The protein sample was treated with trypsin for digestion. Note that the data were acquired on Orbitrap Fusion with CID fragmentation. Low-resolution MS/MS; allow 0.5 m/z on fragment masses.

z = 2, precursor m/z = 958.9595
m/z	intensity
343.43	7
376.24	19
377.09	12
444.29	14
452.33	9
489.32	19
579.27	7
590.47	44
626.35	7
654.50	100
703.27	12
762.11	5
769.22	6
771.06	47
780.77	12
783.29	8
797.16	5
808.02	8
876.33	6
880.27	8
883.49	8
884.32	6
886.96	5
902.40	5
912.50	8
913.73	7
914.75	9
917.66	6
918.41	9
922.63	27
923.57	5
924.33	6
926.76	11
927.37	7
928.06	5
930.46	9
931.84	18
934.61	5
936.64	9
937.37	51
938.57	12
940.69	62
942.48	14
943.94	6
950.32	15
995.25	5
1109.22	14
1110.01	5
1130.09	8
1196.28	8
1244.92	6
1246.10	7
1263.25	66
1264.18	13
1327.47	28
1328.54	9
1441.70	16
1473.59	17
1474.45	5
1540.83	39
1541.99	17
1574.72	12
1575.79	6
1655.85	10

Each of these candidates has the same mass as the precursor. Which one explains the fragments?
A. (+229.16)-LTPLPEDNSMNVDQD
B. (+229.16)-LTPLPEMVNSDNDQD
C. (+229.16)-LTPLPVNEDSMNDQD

A. b and y ions matched to peaks: 18 for A, 10 for B and 9 for C.

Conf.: high, 99%
What each peak is: 343.43 = b1; 444.29 = b2; 590.47 = y5; 626.35 = a4; 654.50 = b4; 703.27 = y6-H2O; 880.27 = b6; 922.63 = y8; 923.57 = y8 iso1; 1263.25 = y11; 1264.18 = y11 iso1; 1327.47 = b10; 1328.54 = b10 iso1; 1441.70 = b11; 1473.59 = y13; 1474.45 = y13 iso1; 1540.83 = b12; 1541.99 = b12 iso1; 1574.72 = y14; 1575.79 = y14 iso1; 1655.85 = b13